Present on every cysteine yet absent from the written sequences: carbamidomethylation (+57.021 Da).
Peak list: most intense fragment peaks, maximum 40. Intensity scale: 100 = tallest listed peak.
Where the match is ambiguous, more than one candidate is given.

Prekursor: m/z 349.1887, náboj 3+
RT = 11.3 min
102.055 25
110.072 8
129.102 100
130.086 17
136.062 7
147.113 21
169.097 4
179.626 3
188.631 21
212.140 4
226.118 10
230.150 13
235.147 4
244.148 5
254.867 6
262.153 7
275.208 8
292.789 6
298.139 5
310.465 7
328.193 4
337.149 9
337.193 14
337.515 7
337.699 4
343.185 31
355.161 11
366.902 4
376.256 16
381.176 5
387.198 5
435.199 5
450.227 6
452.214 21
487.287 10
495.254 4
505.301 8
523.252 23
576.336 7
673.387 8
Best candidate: EDKPAETKK, 99%
Molecular formula: C44H76N12O17 | Error: -0.8 ppm | Backbone bonds with an ion: 6 of 8 | Source protein: LIM domain and actin-binding protein 1 (LIMA1, Q9UHB6) | Position in protein: 519-527 | Species: Homo sapiens | Observed mass: 1044.544 Da
Marked peaks:
102.055 25 "a1"
110.072 8 "?"
129.102 100 "y1-H2O"
130.086 17 "y1-NH3"
136.062 7 "?"
147.113 21 "y1"
169.097 4 "PA internal"
179.626 3 "y3-H2O++"
188.631 21 "y3++"
212.140 4 "TK-H2O internal"
226.118 10 "?"
230.150 13 "TK internal"
235.147 4 "?"
244.148 5 "y4-H2O++"
254.867 6 "?"
262.153 7 "?"
275.208 8 "y2"
292.789 6 "?"
298.139 5 "PAE internal"
310.465 7 "?"
328.193 4 "y6-H2O++"
337.149 9 "?"
337.193 14 "?"
337.515 7 "?"
337.699 4 "?"
343.185 31 "parent-H2O+++"
355.161 11 "b3-H2O"
366.902 4 "?"
376.256 16 "y3"
381.176 5 "?"
387.198 5 "?"
435.199 5 "?"
450.227 6 "b8++"
452.214 21 "b4-H2O"
487.287 10 "y4-H2O"
495.254 4 "?"
505.301 8 "y4"
523.252 23 "b5-H2O"
576.336 7 "y5"
673.387 8 "y6"

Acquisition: The material is from Homo sapiens. Experimental condition: material: cell line; strain: IOSE7675. Enzyme used for proteolysis: trypsin. Dissociation method: HCD.